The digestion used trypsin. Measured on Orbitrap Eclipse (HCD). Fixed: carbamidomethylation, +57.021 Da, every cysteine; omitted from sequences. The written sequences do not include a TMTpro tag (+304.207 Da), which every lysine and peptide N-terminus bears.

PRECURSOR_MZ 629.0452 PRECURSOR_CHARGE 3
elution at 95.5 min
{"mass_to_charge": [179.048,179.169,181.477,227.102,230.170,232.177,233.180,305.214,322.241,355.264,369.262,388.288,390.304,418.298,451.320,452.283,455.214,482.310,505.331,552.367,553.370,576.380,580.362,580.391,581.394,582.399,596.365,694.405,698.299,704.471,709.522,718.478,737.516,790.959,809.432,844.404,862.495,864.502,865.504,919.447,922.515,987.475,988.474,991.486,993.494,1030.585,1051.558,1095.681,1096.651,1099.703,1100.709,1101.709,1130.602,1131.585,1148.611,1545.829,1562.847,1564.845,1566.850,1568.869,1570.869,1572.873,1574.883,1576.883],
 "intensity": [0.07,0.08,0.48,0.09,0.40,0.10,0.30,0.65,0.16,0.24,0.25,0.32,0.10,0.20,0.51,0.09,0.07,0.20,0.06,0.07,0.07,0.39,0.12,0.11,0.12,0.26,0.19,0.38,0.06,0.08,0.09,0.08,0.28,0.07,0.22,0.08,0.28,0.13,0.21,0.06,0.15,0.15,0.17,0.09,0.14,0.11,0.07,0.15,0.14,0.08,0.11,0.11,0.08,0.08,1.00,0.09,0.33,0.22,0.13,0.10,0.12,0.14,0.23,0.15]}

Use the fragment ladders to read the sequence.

The precursor at m/z 629.0452, charge 3+, has a neutral mass of 1884.114 Da.

y ions, from the C-terminus, starting at water plus a proton (19.018):
y1 451.320: +432.302 = K(+304.21)
y2 580.362: +129.042 = E
y3 694.405: +114.043 = N
y4 809.432: +115.027 = D
y5 922.515: +113.083 = L/I
y6 1051.558: +129.043 = E
y7 1148.611: +97.053 = P
MH+ - last y ion: 736.51 = K(+304.21) with the terminal +304.21

matched_peptide = KPELDNEK; calculated_mass = 1884.114 Da. Caveat: nothing in these steps tells L from I.

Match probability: 99%
Explained peaks: y1 451.32; y2 580.36; y3 694.41; y4 809.43; y5 922.52; y6 1051.56; y7 1148.61; b1 737.52; b1^2 369.26; b3^2 482.31; b5^2 596.37; y7-H2O 1130.60; y7-NH3 1131.59; a1 709.52; int. PELD 455.21; int. PELDNE 698.30; whole tag 305.21